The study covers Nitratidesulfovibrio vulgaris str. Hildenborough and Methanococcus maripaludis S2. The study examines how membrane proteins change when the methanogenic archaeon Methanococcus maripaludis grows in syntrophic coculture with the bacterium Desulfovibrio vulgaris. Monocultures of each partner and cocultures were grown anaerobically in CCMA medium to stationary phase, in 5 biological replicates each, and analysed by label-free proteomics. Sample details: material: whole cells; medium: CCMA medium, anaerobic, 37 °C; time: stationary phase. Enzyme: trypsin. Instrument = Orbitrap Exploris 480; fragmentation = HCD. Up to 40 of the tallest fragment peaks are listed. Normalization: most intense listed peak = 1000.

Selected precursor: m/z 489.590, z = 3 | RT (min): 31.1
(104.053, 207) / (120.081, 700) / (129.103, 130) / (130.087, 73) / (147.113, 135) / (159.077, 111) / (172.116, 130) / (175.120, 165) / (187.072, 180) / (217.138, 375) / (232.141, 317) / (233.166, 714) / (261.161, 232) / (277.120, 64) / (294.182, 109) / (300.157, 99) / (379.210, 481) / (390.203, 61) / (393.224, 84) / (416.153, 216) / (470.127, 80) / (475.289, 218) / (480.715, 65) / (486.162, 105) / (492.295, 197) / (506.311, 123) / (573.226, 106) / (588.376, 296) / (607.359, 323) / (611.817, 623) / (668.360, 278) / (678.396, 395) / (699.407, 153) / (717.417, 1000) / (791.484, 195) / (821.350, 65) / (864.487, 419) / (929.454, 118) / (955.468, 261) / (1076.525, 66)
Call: MLGIDRGPEGFFK
ID confidence: strong, 90%
Next best: none in contention
Formula: C67H103N17O18S
Matched intensity: 27%
Neutral mass: 1465.748 Da
Stretches of unproven order: G3-F11
Assignments: 104.053 M immonium, 120.081 F immonium, 129.103 y1-H2O, 130.087 y1-NH3, 147.113 y1, 217.138 a2, 294.182 y2, 611.817 y11^2, 668.360 y12^2
Apparently also in the isolation window: LFELSQLK (2+), giving 261.161 b2, 390.203 b3, 475.289 y4, 588.376 y5, 717.417 y6, 864.487 y7